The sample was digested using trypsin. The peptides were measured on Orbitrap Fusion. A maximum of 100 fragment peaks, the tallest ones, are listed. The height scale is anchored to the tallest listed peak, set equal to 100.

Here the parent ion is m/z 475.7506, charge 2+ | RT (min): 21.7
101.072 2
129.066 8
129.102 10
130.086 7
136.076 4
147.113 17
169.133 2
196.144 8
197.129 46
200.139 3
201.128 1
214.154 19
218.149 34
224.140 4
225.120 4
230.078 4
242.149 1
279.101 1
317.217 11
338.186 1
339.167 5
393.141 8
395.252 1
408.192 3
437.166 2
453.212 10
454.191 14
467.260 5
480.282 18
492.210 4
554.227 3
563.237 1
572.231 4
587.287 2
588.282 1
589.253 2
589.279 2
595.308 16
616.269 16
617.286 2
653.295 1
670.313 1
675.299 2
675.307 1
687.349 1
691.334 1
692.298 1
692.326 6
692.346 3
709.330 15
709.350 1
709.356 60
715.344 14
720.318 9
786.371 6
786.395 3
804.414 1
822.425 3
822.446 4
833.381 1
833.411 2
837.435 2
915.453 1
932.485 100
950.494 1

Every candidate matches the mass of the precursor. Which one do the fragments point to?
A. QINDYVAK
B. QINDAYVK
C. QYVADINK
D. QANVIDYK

A
Per candidate, the matched b and y ions number 8 for A, 6 for B, 2 for C and 2 for D.

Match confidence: near certain, 99%
Peak annotations: 147.11 = y1 | 218.15 = y2 | 317.22 = y3 | 480.28 = y4 | 595.31 = y5 | 709.35 = y6 | 822.45 = y7 | 242.15 = b2 | 129.10 = y1-H2O | 130.09 = y1-NH3 | 200.14 = y2-H2O | 691.33 = y6-H2O | 692.33 = y6-NH3 | 804.41 = y7-H2O | 224.14 = b2-H2O | 225.12 = b2-NH3 | 338.19 = b3-H2O | 339.17 = b3-NH3 | 453.21 = b4-H2O | 454.19 = b4-NH3 | 616.27 = b5-H2O | 715.34 = b6-H2O | 786.37 = b7-H2O | 101.07 = a1 | 214.15 = a2 | 950.49 = precursor | 393.14 = int. NDY | 492.21 = int. NDYV | 136.08 = imm. Y